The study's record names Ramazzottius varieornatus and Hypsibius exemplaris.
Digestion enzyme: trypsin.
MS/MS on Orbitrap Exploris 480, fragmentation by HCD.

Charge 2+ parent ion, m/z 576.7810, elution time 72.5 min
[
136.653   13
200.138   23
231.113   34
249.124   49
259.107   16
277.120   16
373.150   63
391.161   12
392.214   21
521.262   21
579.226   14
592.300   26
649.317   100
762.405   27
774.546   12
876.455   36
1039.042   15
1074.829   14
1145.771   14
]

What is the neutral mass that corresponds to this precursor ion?
Computed: 1151.547 Da. Method: (m/z − 1.00728) × 2.

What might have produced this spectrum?
EFNLGAESSAK (confident, 99%)

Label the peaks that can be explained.
a2 at 249.124 | b2-H2O at 259.107 | b2 at 277.120 | b3-H2O at 373.150 | b3 at 391.161 | y4 at 392.214 | y5 at 521.262 | y6 at 592.300 | y7 at 649.317 | y8 at 762.405 | y9 at 876.455